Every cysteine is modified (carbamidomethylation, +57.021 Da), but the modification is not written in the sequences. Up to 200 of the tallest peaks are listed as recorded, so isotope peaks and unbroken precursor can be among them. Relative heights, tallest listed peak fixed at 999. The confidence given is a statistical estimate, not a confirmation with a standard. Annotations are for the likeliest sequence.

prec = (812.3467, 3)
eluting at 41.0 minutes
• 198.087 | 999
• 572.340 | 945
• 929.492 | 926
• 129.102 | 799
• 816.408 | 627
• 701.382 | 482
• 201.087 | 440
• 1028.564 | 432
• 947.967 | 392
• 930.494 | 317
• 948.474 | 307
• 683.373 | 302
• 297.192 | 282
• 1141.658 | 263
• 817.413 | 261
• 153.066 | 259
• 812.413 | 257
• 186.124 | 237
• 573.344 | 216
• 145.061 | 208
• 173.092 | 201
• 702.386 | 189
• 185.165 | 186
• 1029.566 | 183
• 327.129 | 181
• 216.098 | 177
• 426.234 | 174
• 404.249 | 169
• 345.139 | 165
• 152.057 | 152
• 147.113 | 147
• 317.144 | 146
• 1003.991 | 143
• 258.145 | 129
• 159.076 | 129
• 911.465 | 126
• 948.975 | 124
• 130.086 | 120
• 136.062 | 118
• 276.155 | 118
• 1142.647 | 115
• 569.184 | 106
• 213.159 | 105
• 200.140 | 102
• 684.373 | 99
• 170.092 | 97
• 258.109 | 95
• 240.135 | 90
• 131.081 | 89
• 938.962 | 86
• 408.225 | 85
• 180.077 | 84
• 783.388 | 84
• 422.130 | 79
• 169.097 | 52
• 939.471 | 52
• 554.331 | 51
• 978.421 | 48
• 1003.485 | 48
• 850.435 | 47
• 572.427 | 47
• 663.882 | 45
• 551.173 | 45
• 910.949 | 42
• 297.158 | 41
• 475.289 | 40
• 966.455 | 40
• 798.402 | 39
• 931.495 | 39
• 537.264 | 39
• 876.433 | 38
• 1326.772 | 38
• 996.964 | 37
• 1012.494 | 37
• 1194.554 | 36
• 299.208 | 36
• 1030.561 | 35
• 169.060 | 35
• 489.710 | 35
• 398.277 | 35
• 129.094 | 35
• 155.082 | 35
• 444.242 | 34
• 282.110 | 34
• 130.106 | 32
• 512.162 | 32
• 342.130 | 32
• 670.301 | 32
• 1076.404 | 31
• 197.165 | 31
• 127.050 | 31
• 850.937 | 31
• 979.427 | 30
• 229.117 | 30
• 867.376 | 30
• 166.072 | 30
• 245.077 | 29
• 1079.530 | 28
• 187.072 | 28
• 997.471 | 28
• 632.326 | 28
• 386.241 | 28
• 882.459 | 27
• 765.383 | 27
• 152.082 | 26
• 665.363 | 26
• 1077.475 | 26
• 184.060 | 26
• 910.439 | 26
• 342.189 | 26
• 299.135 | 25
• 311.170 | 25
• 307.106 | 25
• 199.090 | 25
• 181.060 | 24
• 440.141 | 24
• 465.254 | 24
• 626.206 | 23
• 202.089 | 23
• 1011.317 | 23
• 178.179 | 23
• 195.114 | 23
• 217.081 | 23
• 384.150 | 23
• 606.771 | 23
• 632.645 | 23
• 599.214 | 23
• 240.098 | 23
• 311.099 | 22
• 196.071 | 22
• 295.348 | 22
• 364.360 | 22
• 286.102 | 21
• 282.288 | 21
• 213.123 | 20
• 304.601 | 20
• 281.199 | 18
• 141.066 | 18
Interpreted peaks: 127.050 b2-H2O; 129.102 y1-H2O; 130.086 y1-NH3; 130.106 y1-H2O M+1; 131.081 internal SA-CO; 141.066 internal SA-H2O; 145.061 b2; 147.113 y1; 159.076 internal SA; 169.060 internal EG-H2O; 169.097 internal PA; 173.092 internal AE-CO; 185.165 internal LV-CO; 186.124 internal GK; 187.072 internal EG; 198.087 b3-H2O; 199.090 b3-H2O M+1; 200.140 internal AK; 201.087 internal AE; 202.089 internal AE M+1; 213.159 internal LV; 216.098 b3; 217.081 internal DE-CO; 229.117 internal ID; 240.098 internal AEG-H2O; 245.077 internal DE; 258.109 internal AEG; 258.145 y2-H2O; 276.155 y2; 297.192 internal PAK; 299.208 internal GKL; 317.144 a4; 327.129 b4-H2O; 342.130 internal DEP; 342.189 y6-H2O 2+; 345.139 b4; 384.150 b5-H2O; 386.241 y3-H2O; 398.277 internal GKLV; 404.249 y3; 426.234 internal EPAK; 465.254 y8 2+; 475.289 y4; 554.331 y5-H2O; 572.340 y5; 573.344 y5 M+1; 663.882 y12 2+; 683.373 y6-H2O; 684.373 y6-H2O M+1; 701.382 y6; 702.386 y6 M+1; 798.402 y7-H2O; 816.408 y7; 817.413 y7 M+1; 850.435 y15 2+; 850.937 y15 2+ M+1; 929.492 y8; 930.494 y8 M+1; 931.495 y8 M+2; 996.964 y18-H3PO4 2+; 997.471 y18-H3PO4 2+ M+1; 1028.564 y9; 1029.566 y9 M+1; 1030.561 y9 M+2; 1141.658 y10; 1326.772 y12
Match: GSAEGS[+79.9663]S[+79.9663]DEEGKLVIDEPAKEK
Posterior probability: 99%
Modified residues: phosphorylation on S6 and phosphorylation on S7
Share of listed intensity explained: 73%
Bonds covered: 15 of 21
Protein: Hepatoma-derived growth factor (Hdgf, P51859)
Species: Mus musculus
Measured neutral mass: 2434.018 Da

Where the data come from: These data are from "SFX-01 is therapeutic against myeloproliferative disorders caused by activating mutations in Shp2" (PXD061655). Taxon: Mus musculus. Sample conditions: material: CD11b+ myeloid bone marrow cells; genotype: Ptpn11 D61G heterozygous; time: 2 h; medium: serum-free medium; extract: TiO2-enriched phosphopeptides. The proteins had been digested by trypsin. Instrument: Q Exactive.